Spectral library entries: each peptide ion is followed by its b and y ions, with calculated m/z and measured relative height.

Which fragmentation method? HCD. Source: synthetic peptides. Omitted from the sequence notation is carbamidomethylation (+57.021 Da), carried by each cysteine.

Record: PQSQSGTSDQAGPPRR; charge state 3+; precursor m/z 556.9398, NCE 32
175.119 : 29 y(1)
226.119 : 269 b(2)
313.151 : 60 b(3)
391.225 : 198 y(7) 2+
492.254 : 48 y(9) 2+
528.241 : 27 b(5)
571.289 : 115 y(11) 2+
614.805 : 248 y(12) 2+
678.834 : 93 y(13) 2+
722.350 : 1000 y(14) 2+
781.443 : 51 y(7)
786.380 : 276 y(15) 2+

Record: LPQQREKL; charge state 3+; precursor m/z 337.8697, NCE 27
132.102 : 16 y(1)
211.144 : 7 b(2)
260.197 : 18 y(2)
273.174 : 1 y(4) 2+
337.203 : 12 y(5) 2+
376.706 : 4 b(6) 2+
389.239 : 4 y(3)
401.233 : 78 y(6) 2+
440.754 : 44 b(7) 2+
449.759 : 1000 y(7) 2+
467.261 : 1 b(4)
545.341 : 17 y(4)
673.399 : 105 y(5)
801.458 : 95 y(6)

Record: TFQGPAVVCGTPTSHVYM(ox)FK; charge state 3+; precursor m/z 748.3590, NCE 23
147.113 : 8 y(1)
249.123 : 389 b(2)
377.182 : 185 b(3)
434.203 : 162 b(4)
563.273 : 57 y(9) 2+
602.293 : 15 b(6)
604.280 : 86 y(4)
642.308 : 46 y(11) 2+
701.362 : 31 b(7)
703.348 : 16 y(5)
722.323 : 140 y(12) 2+
771.858 : 352 y(13) 2+
821.392 : 74 y(14) 2+
856.910 : 38 y(15) 2+
905.437 : 552 y(16) 2+
933.948 : 1000 y(17) 2+
975.448 : 12 b(18) 2+
997.977 : 561 y(18) 2+
1125.540 : 79 y(9)
1283.609 : 15 y(11)

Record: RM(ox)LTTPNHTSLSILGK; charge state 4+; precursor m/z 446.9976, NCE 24
147.113 : 243 y(1)
204.134 : 202 y(2)
259.171 : 26 y(5) 2+
259.641 : 126 b(4) 2+
304.144 : 140 b(2)
317.218 : 308 y(3)
389.556 : 152 y(11) 3+
417.228 : 208 b(3)
423.238 : 42 y(12) 3+
430.302 : 102 y(4)
478.282 : 103 y(9) 2+
517.334 : 177 y(5)
518.276 : 148 b(4)
535.304 : 96 y(10) 2+
583.830 : 1000 y(11) 2+
619.323 : 54 b(5)
630.419 : 39 y(6)
634.354 : 370 y(12) 2+
678.340 : 72 b(12) 2+
684.878 : 87 y(13) 2+
717.451 : 43 y(7)
818.498 : 77 y(8)
955.557 : 52 y(9)

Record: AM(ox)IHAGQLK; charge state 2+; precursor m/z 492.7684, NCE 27
147.113 : 849 y(1)
219.080 : 952 b(2)
260.197 : 293 y(2)
327.190 : 307 y(6) 2+
383.732 : 316 y(7) 2+
445.277 : 379 y(4)
457.250 : 339 y(8) 2+
469.223 : 317 b(4)
516.314 : 639 y(5)
540.260 : 217 b(5)
653.373 : 1000 y(6)
725.340 : 587 b(7)
766.457 : 680 y(7)
838.424 : 670 b(8)

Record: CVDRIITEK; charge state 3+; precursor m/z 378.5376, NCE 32
147.113 : 1000 y(1)
189.105 : 8 y(3) 2+
260.106 : 41 b(2)
266.121 : 150 b(4) 2+
276.155 : 166 y(2)
322.663 : 43 b(5) 2+
377.203 : 351 y(3)
379.205 : 71 b(6) 2+
380.240 : 125 y(6) 2+
429.729 : 81 b(7) 2+
437.753 : 378 y(7) 2+
487.287 : 274 y(8) 2+
490.287 : 97 y(4)
494.250 : 11 b(8) 2+
531.234 : 210 b(4)
603.371 : 28 y(5)
644.318 : 118 b(5)
757.403 : 29 b(6)
858.450 : 23 b(7)
874.499 : 10 y(7)

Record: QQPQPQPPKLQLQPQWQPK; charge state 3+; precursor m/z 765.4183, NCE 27
147.113 : 32 y(1)
244.166 : 182 y(2)
257.124 : 439 b(2)
354.177 : 75 b(3)
392.211 : 38 y(6) 2+
482.236 : 44 b(4)
558.303 : 32 y(4)
745.928 : 45 y(12) 2+
783.415 : 356 y(6)
794.454 : 896 y(13) 2+
907.010 : 837 y(15) 2+
911.473 : 62 y(7)
1019.565 : 1000 y(17) 2+
1587.901 : 51 y(13)

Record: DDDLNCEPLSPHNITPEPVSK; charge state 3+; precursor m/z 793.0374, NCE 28
147.113 : 179 y(1)
231.061 : 125 b(2)
234.145 : 207 y(2)
346.088 : 526 b(3)
430.266 : 212 y(4)
459.172 : 58 b(4)
561.301 : 147 y(10) 2+
609.828 : 195 y(11) 2+
653.344 : 170 y(12) 2+
656.361 : 201 y(6)
709.886 : 61 y(13) 2+
757.409 : 159 y(7)
758.412 : 1000 y(14) 2+
822.933 : 229 y(15) 2+
902.949 : 434 y(16) 2+
959.970 : 366 y(17) 2+
1218.648 : 101 y(11)

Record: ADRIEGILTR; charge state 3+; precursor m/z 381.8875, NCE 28
172.090 : 9 b(3) 2+
175.119 : 148 y(1)
187.071 : 22 b(2)
195.129 : 67 y(3) 2+
228.632 : 3 b(4) 2+
251.671 : 11 y(4) 2+
276.167 : 357 y(2)
293.153 : 11 b(5) 2+
321.664 : 14 b(6) 2+
343.172 : 123 b(3)
378.206 : 3 b(7) 2+
389.251 : 1000 y(3)
456.257 : 104 b(4)
479.296 : 98 y(8) 2+
502.335 : 57 y(4)
536.809 : 246 y(9) 2+
559.356 : 249 y(5)
585.299 : 132 b(5)
642.321 : 650 b(6)
688.399 : 32 y(6)
755.405 : 129 b(7)
801.483 : 5 y(7)
868.489 : 2 b(8)

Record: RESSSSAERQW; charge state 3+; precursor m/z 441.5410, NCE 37
205.097 : 151 y(1)
286.151 : 475 b(2)
333.156 : 49 y(2)
373.183 : 395 b(3)
460.215 : 575 b(4)
489.257 : 493 y(3)
495.734 : 214 b(9) 2+
547.247 : 461 b(5)
559.763 : 53 b(10) 2+
618.299 : 1000 y(4)
634.279 : 376 b(6)
689.337 : 793 y(5)
705.316 : 97 b(7)
776.369 : 400 y(6)
834.359 : 58 b(8)
863.401 : 50 y(7)

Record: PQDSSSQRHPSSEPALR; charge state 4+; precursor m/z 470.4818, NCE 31
175.119 : 140 y(1)
226.119 : 148 b(2)
228.650 : 338 y(4) 2+
288.203 : 68 y(2)
341.146 : 75 b(3)
341.825 : 24 b(9) 3+
359.240 : 140 y(3)
403.187 : 207 b(11) 3+
428.730 : 355 y(8) 2+
432.197 : 70 b(12) 3+
443.704 : 122 b(8) 2+
456.293 : 1000 y(4)
475.211 : 180 b(13) 3+
507.562 : 49 b(14) 3+
512.234 : 551 b(9) 2+
513.594 : 54 y(14) 3+
551.936 : 210 y(15) 3+
560.760 : 25 b(10) 2+
585.336 : 67 y(5)
594.622 : 174 y(16) 3+
604.276 : 93 b(11) 2+
647.792 : 77 b(12) 2+
672.367 : 329 y(6)
682.855 : 36 y(12) 2+
712.313 : 114 b(13) 2+
759.400 : 203 y(7)
769.887 : 36 y(14) 2+
796.358 : 29 b(15) 2+
856.452 : 28 y(8)
886.401 : 50 b(8)
1023.460 : 39 b(9)

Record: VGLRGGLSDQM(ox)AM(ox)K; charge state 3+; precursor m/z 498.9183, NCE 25
147.113 : 163 y(1)
157.097 : 87 b(2)
213.645 : 8 b(4) 2+
256.614 : 18 y(4) 2+
270.181 : 6 b(3)
270.666 : 5 b(6) 2+
294.148 : 98 y(2)
320.643 : 119 y(5) 2+
327.208 : 46 b(7) 2+
365.185 : 208 y(3)
370.724 : 89 b(8) 2+
378.157 : 125 y(6) 2+
421.673 : 237 y(7) 2+
426.282 : 33 b(4)
428.238 : 248 b(9) 2+
478.215 : 10 y(8) 2+
483.304 : 7 b(5)
492.267 : 165 b(10) 2+
512.221 : 288 y(4)
535.236 : 3 y(10) 2+
540.325 : 103 b(6)
565.785 : 132 b(11) 2+
601.303 : 70 b(12) 2+
613.287 : 45 y(11) 2+
640.279 : 215 y(5)
653.409 : 515 b(7)
669.829 : 232 y(12) 2+
674.821 : 57 b(13) 2+
698.340 : 1000 y(13) 2+
740.441 : 150 b(8)
755.306 : 210 y(6)
842.338 : 139 y(7)
855.468 : 150 b(9)
983.527 : 30 b(10)
1069.465 : 4 y(10)
1130.562 : 4 b(11)
1201.599 : 3 b(12)

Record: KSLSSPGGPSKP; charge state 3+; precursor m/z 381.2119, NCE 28
116.071 : 1000 y(1)
214.629 : 515 y(4) 2+
216.134 : 316 b(2)
243.140 : 253 y(5) 2+
244.166 : 157 y(2)
320.177 : 392 y(7) 2+
331.198 : 209 y(3)
428.250 : 409 y(4)
485.272 : 849 y(5)
503.282 : 722 b(5)
542.293 : 558 y(6)
639.346 : 138 y(7)
657.357 : 206 b(7)

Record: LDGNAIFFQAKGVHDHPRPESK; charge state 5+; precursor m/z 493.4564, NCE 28
147.113 : 23 y(1)
229.118 : 79 b(2)
234.145 : 66 y(2)
286.140 : 17 b(3)
322.498 : 7 y(8) 3+
357.201 : 21 y(6) 2+
400.183 : 30 b(4)
425.730 : 120 y(7) 2+
460.240 : 16 y(4)
471.220 : 123 b(5)
483.244 : 22 y(8) 2+
486.592 : 38 y(13) 3+
529.278 : 67 y(14) 3+
551.773 : 33 y(9) 2+
578.301 : 329 y(15) 3+
584.294 : 84 b(16) 3+
584.304 : 84 b(6)
601.307 : 9 y(10) 2+
627.324 : 1000 y(16) 3+
629.818 : 81 y(11) 2+
665.018 : 215 y(17) 3+
688.697 : 156 y(18) 3+
693.865 : 51 y(12) 2+
713.394 : 71 y(6)
726.712 : 11 y(19) 3+
729.384 : 119 y(13) 2+
793.413 : 65 y(14) 2+
850.453 : 35 y(7)
866.948 : 47 y(15) 2+
940.482 : 45 y(16) 2+